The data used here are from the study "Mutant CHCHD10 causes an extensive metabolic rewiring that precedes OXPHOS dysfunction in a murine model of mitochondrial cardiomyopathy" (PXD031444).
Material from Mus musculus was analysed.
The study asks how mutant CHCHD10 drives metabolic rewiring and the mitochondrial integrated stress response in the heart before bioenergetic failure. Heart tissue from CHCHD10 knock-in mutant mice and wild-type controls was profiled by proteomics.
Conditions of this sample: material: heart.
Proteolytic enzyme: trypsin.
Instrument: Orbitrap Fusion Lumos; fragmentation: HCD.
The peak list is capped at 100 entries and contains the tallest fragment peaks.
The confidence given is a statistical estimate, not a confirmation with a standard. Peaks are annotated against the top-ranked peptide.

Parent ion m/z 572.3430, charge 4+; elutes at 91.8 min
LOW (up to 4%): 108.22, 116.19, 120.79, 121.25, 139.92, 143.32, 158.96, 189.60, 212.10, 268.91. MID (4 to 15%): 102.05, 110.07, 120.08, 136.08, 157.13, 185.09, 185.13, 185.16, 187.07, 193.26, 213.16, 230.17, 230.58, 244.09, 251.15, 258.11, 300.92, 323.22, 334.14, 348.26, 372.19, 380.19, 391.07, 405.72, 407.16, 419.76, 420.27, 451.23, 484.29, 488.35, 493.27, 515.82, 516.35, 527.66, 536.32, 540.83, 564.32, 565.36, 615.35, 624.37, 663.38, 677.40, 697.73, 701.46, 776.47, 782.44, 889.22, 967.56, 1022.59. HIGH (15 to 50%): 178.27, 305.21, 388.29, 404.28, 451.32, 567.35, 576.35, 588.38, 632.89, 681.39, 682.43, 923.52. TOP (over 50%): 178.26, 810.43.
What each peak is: 451.32 (y1 +K(+304.21)) | 588.38 (y2 +H) | 701.46 (y3 +L) | 419.76 (y4(2+) +H) | 967.56 (y5 +E) | 484.29 (y5(2+)) | 540.83 (y6(2+) +L) | 576.35 (y7(2+) +A) | 632.89 (y8(2+) +L) | 682.43 (y9(2+) +V) | 404.28 (b1 +(+304.21)-V) | 567.35 (b2 +Y) | 624.37 (b3 +G) | 681.39 (b4 +G) | 810.43 (b5 +E) | 923.52 (b6 +I) | 1022.59 (b7 +V) | 663.38 (b4-H2O) | 782.44 (a5) | 157.13 (LA-CO internal) | 185.13 (LA internal) | 185.16 (IV-CO internal) | 187.07 (GE internal) | 213.16 (IV internal) | 244.09 (GGE internal) | 251.15 (HL internal) | 380.19 (LEH internal) | 407.16 (YGGE internal) | 451.23 (ALEH internal) | 493.27 (LEHL internal) | 102.05 (Imm-E) | 110.07 (Imm-H) | 136.08 (Imm-Y) | 305.21 (cleaved tag) | 420.27 (y4(2+)+i)
Proposed peptide: (+304.21)-VYGGEIVLALEHLHK(+304.21) - 0.99
Mods: a TMTpro tag on the N-terminus and a TMTpro tag on K15
Chemical formula: C94[13C]14H174N22[15N]4O27
Precursor mass error: +1.6 ppm
Cleavages seen: 14 of 14
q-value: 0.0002
Measured neutral mass: 2285.343 Da